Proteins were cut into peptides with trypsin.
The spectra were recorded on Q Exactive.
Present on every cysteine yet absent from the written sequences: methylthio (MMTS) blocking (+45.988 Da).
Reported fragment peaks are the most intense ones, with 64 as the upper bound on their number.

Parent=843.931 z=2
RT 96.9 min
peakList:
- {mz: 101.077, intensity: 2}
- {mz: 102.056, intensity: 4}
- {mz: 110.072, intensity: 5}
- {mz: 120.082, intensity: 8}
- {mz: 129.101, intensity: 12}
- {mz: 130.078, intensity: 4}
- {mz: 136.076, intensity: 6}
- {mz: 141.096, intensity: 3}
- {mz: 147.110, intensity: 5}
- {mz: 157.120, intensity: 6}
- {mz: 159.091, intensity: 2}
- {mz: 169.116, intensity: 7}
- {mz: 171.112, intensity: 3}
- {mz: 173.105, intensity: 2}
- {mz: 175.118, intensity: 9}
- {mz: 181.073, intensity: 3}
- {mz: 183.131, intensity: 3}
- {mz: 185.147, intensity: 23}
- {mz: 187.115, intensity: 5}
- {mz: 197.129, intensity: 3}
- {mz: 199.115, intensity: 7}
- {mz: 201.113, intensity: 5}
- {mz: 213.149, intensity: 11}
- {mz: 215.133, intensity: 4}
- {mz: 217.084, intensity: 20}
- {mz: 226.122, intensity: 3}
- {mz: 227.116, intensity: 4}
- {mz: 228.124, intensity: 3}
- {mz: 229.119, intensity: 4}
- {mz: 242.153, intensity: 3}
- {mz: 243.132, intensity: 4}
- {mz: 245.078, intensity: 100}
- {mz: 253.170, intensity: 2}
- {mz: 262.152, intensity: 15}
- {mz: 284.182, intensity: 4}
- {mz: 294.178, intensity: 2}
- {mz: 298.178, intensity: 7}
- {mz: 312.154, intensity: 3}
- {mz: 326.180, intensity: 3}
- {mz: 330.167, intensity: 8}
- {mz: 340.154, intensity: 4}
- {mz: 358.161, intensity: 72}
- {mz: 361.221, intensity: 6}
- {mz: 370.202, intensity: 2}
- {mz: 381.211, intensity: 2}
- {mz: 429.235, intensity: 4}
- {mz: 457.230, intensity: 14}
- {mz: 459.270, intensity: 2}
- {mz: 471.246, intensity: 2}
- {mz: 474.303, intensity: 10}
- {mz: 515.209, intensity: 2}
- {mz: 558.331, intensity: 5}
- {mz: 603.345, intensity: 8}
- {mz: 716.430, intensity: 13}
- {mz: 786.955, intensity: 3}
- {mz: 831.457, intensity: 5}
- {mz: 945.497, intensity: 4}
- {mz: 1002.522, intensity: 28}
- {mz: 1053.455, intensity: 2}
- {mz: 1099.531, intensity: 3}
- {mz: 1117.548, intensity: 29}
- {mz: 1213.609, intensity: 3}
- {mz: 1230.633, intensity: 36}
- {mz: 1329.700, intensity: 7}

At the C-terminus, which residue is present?
Arginine, symbol R.

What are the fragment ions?
175.118: y1; 262.152: y2; 361.221: y3; 474.303: y4; 603.345: y5; 716.430: y6; 831.457: y7; 945.497: y8; 1002.522: y9; 1117.548: y10; 1230.633: y11; 1329.700: y12; 245.078: b2; 358.161: b3; 457.230: b4; 1099.531: y10-H2O; 1213.609: y11-NH3; 340.154: b3-H2O; 217.084: a2; 330.167: a3; 429.235: a4; 229.119: int(LD); 243.132: int(EL); 471.246: int(DIEL); 102.056: E immonium

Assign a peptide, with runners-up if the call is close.
* DELVLDGNDIELVSR (prob. 0.99)

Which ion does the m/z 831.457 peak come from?
Ion: y7. m/z: 831.457. Corresponds to the last 7 residues (DIELVSR), charge 1+.

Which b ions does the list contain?
b2, b3 and b4.